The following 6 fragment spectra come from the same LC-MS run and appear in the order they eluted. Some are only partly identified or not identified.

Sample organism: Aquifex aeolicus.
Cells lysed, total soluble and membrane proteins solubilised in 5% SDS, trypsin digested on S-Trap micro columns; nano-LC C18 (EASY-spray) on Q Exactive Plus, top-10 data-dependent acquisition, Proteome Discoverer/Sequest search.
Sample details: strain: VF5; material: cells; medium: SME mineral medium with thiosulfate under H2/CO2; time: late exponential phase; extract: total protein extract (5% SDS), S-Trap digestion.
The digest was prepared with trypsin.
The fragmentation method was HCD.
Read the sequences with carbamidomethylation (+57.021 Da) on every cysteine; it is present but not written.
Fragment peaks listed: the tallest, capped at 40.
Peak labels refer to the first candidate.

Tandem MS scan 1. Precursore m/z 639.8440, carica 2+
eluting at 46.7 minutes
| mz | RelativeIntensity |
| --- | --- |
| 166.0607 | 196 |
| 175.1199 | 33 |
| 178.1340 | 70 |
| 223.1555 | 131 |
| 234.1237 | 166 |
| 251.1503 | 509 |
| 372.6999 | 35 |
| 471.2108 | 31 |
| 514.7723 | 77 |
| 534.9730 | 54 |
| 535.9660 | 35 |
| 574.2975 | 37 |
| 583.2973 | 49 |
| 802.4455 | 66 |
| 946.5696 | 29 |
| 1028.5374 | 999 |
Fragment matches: y(1) +R = 175.1199; y(8) = 802.4455; y(10) +PE = 1028.5374; y(10)^2 = 514.7723; y(11)^2 +H = 583.2973; b(2) +LH = 251.1503; y(11)-18^2 = 574.2975; a(2) = 223.1555
Best hit: LHPESAEAGVIR
Reliability: 90%
Next best: n/a
Precursor mass error: +0.5 ppm
Matched intensity: 76%

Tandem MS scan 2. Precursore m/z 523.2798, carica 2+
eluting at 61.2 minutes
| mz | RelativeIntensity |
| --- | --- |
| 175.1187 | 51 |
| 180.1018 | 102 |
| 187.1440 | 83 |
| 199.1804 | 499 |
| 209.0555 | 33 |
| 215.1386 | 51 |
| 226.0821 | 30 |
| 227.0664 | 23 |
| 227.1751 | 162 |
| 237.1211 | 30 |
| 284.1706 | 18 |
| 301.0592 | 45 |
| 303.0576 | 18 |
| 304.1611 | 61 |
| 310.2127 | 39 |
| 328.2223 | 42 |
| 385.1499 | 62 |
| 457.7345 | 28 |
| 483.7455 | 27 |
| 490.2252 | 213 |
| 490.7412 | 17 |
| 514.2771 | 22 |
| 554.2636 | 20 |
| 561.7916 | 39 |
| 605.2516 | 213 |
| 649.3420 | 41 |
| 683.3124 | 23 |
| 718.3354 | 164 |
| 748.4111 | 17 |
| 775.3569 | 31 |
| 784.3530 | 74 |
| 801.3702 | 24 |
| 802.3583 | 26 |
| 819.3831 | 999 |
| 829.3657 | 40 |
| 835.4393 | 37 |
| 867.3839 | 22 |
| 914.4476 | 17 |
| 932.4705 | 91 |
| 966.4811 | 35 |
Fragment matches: y(1) +R = 175.1187; y(2) +E = 304.1611; y(4) +GE = 490.2252; y(5) +D = 605.2516; y(6) +L = 718.3354; y(7) +T = 819.3831; y(8) +I = 932.4705; b(2) +II = 227.1751; b(3) +T = 328.2223; y(7)-18 = 801.3702; y(7)-17 = 802.3583; y(8)-18^2 = 457.7345; b(3)-18 = 310.2127; a(2) = 199.1804; precursor-18^2 = 514.2771; internal-IT-28 = 187.1440; internal-IT = 215.1386
Best hit: IITLDGEER
Reliability: 99%
Next best: n/a
Precursor mass error: -0.1 ppm
Matched intensity: 78%
Likely interfering peptide: ENGFGVMSVHEVHK (3+, m/z 523.92): y(2) = 284.1706; y(5) = 649.3420; y(6) = 748.4111; y(7) = 835.4393; y(8) = 966.4811

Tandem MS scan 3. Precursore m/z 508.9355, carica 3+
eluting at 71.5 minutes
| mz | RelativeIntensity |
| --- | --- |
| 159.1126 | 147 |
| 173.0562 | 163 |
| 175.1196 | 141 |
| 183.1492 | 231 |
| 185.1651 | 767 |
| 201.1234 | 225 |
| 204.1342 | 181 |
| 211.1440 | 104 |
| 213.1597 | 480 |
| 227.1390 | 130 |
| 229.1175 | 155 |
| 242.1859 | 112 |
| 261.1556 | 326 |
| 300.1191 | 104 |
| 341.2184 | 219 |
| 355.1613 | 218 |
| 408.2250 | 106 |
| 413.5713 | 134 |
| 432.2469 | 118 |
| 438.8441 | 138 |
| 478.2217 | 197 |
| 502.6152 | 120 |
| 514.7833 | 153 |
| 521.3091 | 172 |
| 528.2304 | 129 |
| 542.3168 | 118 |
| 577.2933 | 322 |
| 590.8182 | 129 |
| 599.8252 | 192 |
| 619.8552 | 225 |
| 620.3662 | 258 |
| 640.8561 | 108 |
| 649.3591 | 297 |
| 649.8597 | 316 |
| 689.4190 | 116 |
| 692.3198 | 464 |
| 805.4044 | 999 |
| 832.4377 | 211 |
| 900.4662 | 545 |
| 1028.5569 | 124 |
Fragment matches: y(2) +GK = 204.1342; y(4) +EV = 432.2469; y(8) = 900.4662; y(9) +K = 1028.5569; y(9)^2 = 514.7833; y(11)^2 +PI = 619.8552; y(11)^3 = 413.5713; b(2) +DG = 173.0562
Best hit: DGNPIKPEEIEVGK
Reliability: 90%
Next best: n/a
Precursor mass error: +1.0 ppm
Matched intensity: 17%

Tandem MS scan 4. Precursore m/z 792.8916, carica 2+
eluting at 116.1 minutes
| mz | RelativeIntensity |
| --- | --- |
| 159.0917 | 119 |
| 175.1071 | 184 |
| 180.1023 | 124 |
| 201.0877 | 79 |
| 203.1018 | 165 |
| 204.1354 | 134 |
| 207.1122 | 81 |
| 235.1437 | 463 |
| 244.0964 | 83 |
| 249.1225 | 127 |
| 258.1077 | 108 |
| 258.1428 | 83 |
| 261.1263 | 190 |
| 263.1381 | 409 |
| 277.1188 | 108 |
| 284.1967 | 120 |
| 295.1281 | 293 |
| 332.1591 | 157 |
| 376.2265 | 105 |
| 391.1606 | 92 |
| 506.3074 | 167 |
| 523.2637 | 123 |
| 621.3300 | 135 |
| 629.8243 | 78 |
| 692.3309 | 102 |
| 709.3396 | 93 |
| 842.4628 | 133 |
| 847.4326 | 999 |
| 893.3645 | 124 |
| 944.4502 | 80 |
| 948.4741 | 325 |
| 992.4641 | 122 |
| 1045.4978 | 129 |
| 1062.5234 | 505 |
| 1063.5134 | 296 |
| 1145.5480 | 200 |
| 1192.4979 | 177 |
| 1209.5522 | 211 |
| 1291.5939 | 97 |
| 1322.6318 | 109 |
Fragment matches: y(4) = 506.3074; y(5) +D = 621.3300; y(7) +PE = 847.4326; y(8) +T = 948.4741; y(9) +N = 1062.5234; y(10) +M[Oxidation] = 1209.5522; y(11) +L = 1322.6318; b(2) +YV = 263.1381; b(3) +L = 376.2265; b(4) +M[Oxidation] = 523.2637; y(9)-17 = 1045.4978; y(10)-64 = 1145.5480; a(2) = 235.1437; internal-LM[Oxidation] = 261.1263
Best hit: YVLM[Oxidation]NTPEDFIAR
Reliability: 99%
Next best: n/a
Precursor mass error: +2.1 ppm
Matched intensity: 55%

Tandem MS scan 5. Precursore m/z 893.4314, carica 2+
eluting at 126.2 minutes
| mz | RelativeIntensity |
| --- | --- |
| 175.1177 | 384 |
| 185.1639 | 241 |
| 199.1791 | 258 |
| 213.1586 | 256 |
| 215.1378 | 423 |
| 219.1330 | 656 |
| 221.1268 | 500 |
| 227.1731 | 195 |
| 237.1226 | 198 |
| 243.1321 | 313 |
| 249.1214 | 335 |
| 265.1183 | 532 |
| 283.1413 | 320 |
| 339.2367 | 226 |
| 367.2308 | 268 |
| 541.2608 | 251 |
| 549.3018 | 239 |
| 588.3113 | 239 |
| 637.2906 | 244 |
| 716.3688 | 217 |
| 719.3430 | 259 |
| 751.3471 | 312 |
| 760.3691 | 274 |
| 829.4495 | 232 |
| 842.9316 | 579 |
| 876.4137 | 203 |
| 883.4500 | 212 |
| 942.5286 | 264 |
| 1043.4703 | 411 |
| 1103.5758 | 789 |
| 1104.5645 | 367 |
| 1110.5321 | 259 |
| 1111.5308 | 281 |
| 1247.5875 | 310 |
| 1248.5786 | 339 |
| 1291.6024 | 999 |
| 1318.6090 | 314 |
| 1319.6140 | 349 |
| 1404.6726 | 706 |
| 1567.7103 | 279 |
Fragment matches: y(1) +R = 175.1177; y(6) = 719.3430; b(2) +LI = 227.1731; a(2) = 199.1791
Best hit: LINDTM[Oxidation]TYVDQLGMR
Reliability: 60%
Next best: n/a

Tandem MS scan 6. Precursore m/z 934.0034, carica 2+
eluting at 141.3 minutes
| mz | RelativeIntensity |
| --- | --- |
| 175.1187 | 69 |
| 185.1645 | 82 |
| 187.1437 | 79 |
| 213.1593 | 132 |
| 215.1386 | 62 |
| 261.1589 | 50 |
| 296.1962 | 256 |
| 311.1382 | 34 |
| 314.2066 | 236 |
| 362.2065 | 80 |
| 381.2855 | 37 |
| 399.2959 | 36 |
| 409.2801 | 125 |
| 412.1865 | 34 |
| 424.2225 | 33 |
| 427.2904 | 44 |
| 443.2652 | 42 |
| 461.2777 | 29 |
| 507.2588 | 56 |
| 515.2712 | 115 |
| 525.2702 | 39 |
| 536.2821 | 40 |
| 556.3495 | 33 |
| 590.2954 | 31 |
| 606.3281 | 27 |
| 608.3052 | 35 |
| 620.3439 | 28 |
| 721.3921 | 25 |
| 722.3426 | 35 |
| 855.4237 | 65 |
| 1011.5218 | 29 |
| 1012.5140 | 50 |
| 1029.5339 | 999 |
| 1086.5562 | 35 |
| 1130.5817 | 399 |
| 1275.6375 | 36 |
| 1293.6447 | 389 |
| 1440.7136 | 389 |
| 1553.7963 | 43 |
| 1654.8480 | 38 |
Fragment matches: y(1) +R = 175.1187; y(4) +FVD = 536.2821; y(6) +GE = 722.3426; y(9) +PPI = 1029.5339; y(9)^2 = 515.2712; y(10) +T = 1130.5817; y(11) +Y = 1293.6447; y(12) +F = 1440.7136; y(13) +I = 1553.7963; y(14) +T = 1654.8480; b(2) +LV = 213.1593; b(3) +T = 314.2066; b(4) +I = 427.2904; y(9)-18 = 1011.5218; y(9)-17 = 1012.5140; y(11)-18 = 1275.6375; b(3)-18 = 296.1962; b(4)-18 = 409.2801; b(5)-18 = 556.3495; a(2) = 185.1645; a(4) = 399.2959; internal-TI-28 = 187.1437; internal-TI = 215.1386; internal-IF = 261.1589; internal-FY = 311.1382; internal-TIF = 362.2065; internal-FYT = 412.1865; internal-IFY = 424.2225; internal-VTIF = 461.2777; internal-TIFY = 525.2702
Best hit: LVTIFYTPPIGEFVDR
Reliability: 99%
Next best: n/a
Precursor mass error: -0.3 ppm
Matched intensity: 91%